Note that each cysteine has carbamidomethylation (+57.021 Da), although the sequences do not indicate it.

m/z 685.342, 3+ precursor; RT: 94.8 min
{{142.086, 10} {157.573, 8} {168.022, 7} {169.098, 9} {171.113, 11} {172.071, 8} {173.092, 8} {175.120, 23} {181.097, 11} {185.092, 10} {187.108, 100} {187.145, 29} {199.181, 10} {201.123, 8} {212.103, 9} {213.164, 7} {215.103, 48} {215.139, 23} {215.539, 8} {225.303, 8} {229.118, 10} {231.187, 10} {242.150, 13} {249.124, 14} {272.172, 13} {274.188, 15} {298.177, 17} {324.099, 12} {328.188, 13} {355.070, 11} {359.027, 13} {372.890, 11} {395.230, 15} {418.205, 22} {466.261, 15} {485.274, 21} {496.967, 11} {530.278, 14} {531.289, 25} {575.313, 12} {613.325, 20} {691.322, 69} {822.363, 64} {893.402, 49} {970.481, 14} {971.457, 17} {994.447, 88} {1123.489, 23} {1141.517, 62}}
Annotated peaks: 171.113 is int(LG); 172.071 is int(GN); 173.092 is int(TA); 175.120 is y1; 187.108 is a2; 187.145 is int(IT-CO); 215.103 is b2; 215.139 is int(IT); 249.124 is int(FT); 328.188 is b3; 418.205 is y3; 530.278 is b5; 531.289 is y4; 691.322 is y5; 822.363 is y6; 893.402 is y7; 994.447 is y8; 1141.517 is y9
ID: DVITTLGNVFTAMCLNER (0.99)
Modified residues: only the fixed ones
Molecular formula: C87H144N24O29S2
Bonds covered: 11 of 17
Precursor neutral mass: 2053.004 Da
Residues whose order the peaks leave open: D1-V2, L6-V9, N16-E17

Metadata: enzyme=trypsin. These are HCD spectra.